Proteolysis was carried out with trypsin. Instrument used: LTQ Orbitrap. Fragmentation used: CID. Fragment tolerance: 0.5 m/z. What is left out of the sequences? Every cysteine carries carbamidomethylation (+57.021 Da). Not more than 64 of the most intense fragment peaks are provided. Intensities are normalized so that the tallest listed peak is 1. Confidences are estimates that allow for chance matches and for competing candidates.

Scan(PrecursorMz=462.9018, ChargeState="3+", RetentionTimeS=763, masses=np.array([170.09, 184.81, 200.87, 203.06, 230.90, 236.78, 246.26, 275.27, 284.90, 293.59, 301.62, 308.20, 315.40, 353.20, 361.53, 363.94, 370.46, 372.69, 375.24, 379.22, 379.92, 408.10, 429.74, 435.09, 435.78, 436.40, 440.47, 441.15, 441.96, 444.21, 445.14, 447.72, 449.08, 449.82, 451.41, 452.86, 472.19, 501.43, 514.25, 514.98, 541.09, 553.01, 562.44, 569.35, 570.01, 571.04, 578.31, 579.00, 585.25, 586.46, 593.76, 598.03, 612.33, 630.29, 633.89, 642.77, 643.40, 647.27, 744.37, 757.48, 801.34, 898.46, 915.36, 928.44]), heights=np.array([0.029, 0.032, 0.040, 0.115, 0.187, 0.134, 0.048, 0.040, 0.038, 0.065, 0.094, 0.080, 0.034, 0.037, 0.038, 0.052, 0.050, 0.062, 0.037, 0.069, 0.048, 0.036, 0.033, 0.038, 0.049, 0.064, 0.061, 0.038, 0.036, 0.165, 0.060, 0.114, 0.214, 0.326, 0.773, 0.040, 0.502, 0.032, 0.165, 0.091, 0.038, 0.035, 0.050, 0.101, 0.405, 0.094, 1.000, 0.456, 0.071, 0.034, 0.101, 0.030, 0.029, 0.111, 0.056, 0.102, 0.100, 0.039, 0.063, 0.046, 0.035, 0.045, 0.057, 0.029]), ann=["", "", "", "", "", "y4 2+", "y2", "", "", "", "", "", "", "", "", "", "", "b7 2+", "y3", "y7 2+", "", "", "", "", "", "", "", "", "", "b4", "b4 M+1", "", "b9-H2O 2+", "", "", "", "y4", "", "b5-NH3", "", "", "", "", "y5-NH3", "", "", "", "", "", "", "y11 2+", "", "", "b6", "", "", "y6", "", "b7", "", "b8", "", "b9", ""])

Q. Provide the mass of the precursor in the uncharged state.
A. Multiplying (m/z − 1.00728) by 3 gives a neutral mass of 1385.684 Da.

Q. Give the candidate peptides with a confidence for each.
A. SLKDSVNGNPEAR - near certain, 99%

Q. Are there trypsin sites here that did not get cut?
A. It contains 1, located after K3.

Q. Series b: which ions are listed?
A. b4, b6, b7, b8 and b9.